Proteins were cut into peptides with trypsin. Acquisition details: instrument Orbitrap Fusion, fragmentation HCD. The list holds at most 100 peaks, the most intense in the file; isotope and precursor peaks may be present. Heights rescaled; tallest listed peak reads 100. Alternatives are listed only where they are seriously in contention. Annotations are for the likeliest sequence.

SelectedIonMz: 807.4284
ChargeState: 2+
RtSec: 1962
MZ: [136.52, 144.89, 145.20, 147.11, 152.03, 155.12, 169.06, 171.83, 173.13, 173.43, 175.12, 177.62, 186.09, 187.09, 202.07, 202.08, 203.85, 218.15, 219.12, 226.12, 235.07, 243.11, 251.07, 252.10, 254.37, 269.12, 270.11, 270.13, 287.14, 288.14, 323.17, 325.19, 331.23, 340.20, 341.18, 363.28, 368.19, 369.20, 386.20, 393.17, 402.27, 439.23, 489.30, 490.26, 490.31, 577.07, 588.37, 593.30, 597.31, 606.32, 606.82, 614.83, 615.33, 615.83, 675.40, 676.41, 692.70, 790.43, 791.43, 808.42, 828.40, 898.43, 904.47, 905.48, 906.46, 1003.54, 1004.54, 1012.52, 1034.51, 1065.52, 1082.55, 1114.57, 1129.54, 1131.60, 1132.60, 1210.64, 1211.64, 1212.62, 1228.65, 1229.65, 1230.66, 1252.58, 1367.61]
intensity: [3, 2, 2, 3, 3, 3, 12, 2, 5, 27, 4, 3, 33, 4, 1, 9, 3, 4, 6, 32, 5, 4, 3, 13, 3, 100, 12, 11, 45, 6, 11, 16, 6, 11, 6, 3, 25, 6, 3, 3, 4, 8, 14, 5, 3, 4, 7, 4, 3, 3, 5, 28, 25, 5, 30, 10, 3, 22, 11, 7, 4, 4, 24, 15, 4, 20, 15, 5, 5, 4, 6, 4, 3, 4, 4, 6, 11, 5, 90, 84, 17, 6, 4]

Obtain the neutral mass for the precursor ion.
(m/z − 1.00728) × 2 = 1612.842 Da.

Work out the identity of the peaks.
- y1, 147.11
- y2, 218.15
- y3, 331.23
- y4, 402.27
- y5, 489.30
- y6, 588.37
- y7, 675.40
- y8, 790.43
- y9, 904.47
- y10, 1003.54
- y11, 1131.60
- y12, 1228.65
- y12^2+, 614.83
- b2, 186.09
- b3, 287.14
- b4, 386.20
- y11-NH3, 1114.57
- y12-H2O, 1210.64
- y12-NH3, 1211.64
- y12-NH3^2+, 606.32
- b2-NH3, 169.06
- b3-H2O, 269.12
- b3-NH3, 270.11
- b4-H2O, 368.19
- b6-H2O, 593.30
- internal PQ, 226.12
- internal VPQ, 325.19
- internal PQVN, 439.23
- b2 isotope, 187.09
- b3-H2O isotope, 270.13
- b3 isotope, 288.14
- b4-H2O isotope, 369.20
- y5 isotope, 490.31
- y12-NH3^2+ isotope, 606.82
- y12^2+ isotope, 615.33
- y12^2+ 2nd isotope, 615.83
- y7 isotope, 676.41
- y8 isotope, 791.43
- y9 isotope, 905.48
- y10 isotope, 1004.54
- y11 isotope, 1132.60
- y12 isotope, 1229.65
- y12 2nd isotope, 1230.66

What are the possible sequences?
GQTVPQVNN(+0.98)SVSALAK
Match probability: 0.98

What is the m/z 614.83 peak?
Peak at m/z 614.83, assigned y12^2+: the last 12 residues (PQVNNSVSALAK), charge 2+.

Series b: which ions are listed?
b2, b3 and b4.

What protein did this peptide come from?
Myosin heavy chain, fast skeletal muscle (LOC106595831, A0ABM3E522, Salmo salar), residues 421 to 436 (shared; other genes: 18).

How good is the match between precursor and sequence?
The calculated m/z is 807.4283, so the error is +0.1 ppm.